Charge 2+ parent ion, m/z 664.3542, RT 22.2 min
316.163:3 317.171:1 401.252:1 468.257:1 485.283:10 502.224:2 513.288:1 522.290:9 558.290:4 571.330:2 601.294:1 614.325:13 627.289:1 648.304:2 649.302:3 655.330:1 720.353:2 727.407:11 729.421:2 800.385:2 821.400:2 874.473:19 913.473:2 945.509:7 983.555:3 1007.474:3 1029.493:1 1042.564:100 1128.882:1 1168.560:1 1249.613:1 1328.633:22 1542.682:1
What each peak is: int. PAF 316.163 | y4-NH3 468.257 | y4 485.283 | int. PAFIE 558.290 | y10^2 571.330 | b6 601.294 | y5 614.325 | y6 727.407 | y7 874.473 | y8 945.509 | y9 1042.564
Leading candidate: DAVPAFIEPNVR 99%
Modifications: none
Monoisotopic mass: 1326.6932 Da
Intensity explained: 72%
Backbone bonds with an ion: 7 of 11
From protein: Sideroflexin-4 (SFXN4, Q6P4A7)
Precursor neutral mass: 1326.694 Da
Order not shown by the fragments: D1-A2, P9-R12

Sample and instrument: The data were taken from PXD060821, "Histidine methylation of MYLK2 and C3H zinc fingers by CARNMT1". The study's record names Caenorhabditis elegans and Homo sapiens. Experimental condition: strain: Flp-In T-REx 293 (HEK293-derived). Digestion of the proteins employed trypsin. Instrument: timsTOF Pro.